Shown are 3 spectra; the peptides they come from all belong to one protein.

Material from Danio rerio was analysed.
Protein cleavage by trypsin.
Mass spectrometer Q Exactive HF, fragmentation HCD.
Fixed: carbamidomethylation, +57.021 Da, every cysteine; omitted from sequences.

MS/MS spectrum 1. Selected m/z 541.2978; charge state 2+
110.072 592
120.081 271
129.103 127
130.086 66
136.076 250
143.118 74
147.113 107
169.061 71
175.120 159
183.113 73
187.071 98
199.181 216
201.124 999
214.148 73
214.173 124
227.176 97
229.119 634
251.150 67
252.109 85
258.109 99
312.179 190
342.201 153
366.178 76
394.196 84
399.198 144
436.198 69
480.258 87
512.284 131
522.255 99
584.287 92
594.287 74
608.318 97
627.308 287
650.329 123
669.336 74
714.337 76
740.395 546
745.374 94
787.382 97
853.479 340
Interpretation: DLLLDLHDK
Estimated confidence: firm, 99%
Other candidates: none in contention
Explained peaks: [(110.072, "H immonium"), (129.103, "y1-H2O"), (130.086, "y1-NH3"), (147.113, "y1"), (199.181, "int. LL-CO"), (201.124, "a2"), (227.176, "int. LL"), (229.119, "b2"), (251.150, "int. LH"), (342.201, "b3"), (366.178, "int. DLH"), (399.198, "y3"), (512.284, "y4"), (627.308, "y5"), (740.395, "y6"), (853.479, "y7")]

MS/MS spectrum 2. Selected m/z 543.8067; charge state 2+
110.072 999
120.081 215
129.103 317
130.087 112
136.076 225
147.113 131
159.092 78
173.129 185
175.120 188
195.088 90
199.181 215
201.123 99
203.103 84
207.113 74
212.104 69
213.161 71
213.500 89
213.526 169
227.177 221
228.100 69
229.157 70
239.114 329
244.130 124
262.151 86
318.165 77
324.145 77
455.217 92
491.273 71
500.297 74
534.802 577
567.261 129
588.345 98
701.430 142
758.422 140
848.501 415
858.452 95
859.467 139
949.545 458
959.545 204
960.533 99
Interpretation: HTFIQALTR
Estimated confidence: firm, 99%
Other candidates: none in contention
Explained peaks: [(110.072, "H immonium"), (120.081, "F immonium"), (175.120, "y1"), (239.114, "b2"), (534.802, "precursor-H2O^2"), (588.345, "y5"), (701.430, "y6"), (848.501, "y7"), (949.545, "y8")]

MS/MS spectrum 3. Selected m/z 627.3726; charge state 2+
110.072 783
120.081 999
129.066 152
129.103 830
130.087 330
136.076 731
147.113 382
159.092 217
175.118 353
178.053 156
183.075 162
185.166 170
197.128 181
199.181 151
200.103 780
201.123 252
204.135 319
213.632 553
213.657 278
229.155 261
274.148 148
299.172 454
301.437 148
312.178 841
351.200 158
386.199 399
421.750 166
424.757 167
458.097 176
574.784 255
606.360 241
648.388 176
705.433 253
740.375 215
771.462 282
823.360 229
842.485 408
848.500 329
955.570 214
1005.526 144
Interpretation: AQVLHVLAAFGK
Estimated confidence: firm, 99%
Other candidates: none in contention
Explained peaks: [(110.072, "H immonium"), (120.081, "F immonium"), (129.103, "y1-H2O"), (130.087, "y1-NH3"), (147.113, "y1"), (183.075, "b2-NH3"), (200.103, "b2"), (204.135, "y2"), (299.172, "b3"), (351.200, "y3"), (421.750, "y8^2"), (606.360, "y6"), (648.388, "b6"), (705.433, "y7"), (842.485, "y8"), (955.570, "y9")]

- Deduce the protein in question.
  Nuclear pore complex protein Nup205 isoform X1 (nup205, A0A8M9PFD6).